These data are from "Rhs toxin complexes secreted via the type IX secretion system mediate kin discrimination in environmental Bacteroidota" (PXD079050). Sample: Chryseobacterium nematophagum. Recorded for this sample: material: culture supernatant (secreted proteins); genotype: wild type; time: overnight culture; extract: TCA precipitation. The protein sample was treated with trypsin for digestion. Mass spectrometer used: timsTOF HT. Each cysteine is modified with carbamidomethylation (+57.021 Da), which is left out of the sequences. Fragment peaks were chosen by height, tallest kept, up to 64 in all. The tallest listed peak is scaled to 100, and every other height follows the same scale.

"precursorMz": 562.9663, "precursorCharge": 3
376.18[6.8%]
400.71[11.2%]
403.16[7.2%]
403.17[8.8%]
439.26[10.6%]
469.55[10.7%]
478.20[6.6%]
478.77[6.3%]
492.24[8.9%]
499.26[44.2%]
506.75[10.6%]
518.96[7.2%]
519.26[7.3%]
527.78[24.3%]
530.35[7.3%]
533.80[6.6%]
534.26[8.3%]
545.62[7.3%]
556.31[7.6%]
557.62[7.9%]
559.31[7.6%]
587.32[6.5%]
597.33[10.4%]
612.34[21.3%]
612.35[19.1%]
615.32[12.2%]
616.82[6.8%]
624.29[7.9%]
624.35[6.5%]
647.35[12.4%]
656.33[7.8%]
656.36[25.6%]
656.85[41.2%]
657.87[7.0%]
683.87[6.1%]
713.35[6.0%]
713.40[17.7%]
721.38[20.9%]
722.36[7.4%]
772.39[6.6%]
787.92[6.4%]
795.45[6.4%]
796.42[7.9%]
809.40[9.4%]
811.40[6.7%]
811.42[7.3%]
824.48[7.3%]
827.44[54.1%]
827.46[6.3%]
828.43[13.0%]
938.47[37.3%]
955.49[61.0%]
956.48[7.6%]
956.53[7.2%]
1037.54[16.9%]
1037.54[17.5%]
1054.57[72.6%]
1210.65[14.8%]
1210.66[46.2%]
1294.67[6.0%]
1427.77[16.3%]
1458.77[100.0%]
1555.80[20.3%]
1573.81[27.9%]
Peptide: LDFTGVVQNTITNHK 99%
Modified residues: none
Chemical formula: C74H119N21O24
Theoretical neutral mass: 1685.8737 Da
Share of listed intensity explained: 59%
Cleavages seen: 11 of 14
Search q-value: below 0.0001
Protein: RHS repeat-associated core domain-containing protein (D1632_15395, A0A3M7L9P9)
Protein positions: 460-474
Species: Chryseobacterium nematophagum
Measured neutral mass: 1685.877 Da
Stretches of unproven order: T12-K15
Peak annotations:
* 376.18 = b3
* 499.26 = y4
* 527.78 = y9(2+)
* 534.26 = b5
* 597.33 = y11-17(2+)
* 612.35 = y5
* 615.32 = b6-18
* 647.35 = y12-18(2+)
* 656.36 = y12(2+)
* 713.40 = y6
* 721.38 = y13-17(2+)
* 827.44 = y7
* 938.47 = y8-17
* 955.49 = y8
* 956.48 = b9-18
* 1037.54 = y9-17
* 1054.57 = y9
* 1210.65 = y11
* 1294.67 = y12-17
* 1458.77 = y13
* 1555.80 = y14-18
* 1573.81 = y14